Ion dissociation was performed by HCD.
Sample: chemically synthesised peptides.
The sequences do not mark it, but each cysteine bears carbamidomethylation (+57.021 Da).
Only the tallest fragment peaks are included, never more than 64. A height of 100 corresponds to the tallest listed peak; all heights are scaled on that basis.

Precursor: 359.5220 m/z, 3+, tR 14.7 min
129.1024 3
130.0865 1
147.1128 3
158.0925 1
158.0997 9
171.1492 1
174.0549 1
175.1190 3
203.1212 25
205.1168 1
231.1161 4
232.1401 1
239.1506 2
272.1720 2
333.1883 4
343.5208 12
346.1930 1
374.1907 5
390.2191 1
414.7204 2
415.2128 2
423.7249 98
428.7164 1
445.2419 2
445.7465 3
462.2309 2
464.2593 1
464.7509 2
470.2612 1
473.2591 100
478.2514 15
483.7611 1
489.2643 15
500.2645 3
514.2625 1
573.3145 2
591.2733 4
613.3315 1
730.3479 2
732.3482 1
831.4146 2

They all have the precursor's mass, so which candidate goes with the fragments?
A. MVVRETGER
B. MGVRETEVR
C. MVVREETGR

C = MVVREETGR. How many b and y ions match? 7 for A, 2 for B and 9 for C.

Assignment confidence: almost certain, 99%
Matched peaks:
473.2591 y8 2+
423.7249 y7 2+
203.1212 a2
374.1907 y6 2+
333.1883 y3
591.2733 y5
231.1161 b2
175.1190 y1
415.2128 y7-NH3 2+
464.7509 y8-NH3 2+
730.3479 y6-NH3
414.7204 y7-H2O 2+
462.2309 y4
514.2625 internal VREE
158.0925 y1-NH3
232.1401 y2